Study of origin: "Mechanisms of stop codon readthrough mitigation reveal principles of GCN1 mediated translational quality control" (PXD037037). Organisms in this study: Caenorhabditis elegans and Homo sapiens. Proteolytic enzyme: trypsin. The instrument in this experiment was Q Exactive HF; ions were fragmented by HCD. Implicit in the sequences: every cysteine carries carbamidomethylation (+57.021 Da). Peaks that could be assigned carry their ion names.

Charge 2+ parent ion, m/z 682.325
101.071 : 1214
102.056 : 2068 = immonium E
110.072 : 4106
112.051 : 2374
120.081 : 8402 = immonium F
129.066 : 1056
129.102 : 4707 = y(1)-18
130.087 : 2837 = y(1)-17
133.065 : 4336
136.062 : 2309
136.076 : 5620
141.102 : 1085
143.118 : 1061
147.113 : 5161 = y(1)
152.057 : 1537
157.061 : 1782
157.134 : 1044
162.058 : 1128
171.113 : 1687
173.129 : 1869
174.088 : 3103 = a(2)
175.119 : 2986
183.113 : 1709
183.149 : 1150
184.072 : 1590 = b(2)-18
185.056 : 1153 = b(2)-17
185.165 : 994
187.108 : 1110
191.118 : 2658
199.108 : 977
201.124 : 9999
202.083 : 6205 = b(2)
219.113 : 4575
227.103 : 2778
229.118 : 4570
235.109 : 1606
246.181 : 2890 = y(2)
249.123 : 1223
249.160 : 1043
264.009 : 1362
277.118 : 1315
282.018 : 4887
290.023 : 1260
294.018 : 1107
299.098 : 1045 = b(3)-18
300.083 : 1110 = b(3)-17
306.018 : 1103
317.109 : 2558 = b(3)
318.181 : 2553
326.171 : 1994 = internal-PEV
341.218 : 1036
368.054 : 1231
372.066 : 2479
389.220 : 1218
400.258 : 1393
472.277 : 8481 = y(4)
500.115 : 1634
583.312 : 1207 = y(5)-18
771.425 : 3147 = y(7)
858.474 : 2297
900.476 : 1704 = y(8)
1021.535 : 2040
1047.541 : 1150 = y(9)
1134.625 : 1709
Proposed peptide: NSDFEGLEPEVK
P(correct): 99%
Elemental formula: C59H90N14O23
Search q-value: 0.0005
Organism: Caenorhabditis elegans
Measured neutral mass: 1362.635 Da
Order taken from the database: N1-S2, G6-E8, P9-E10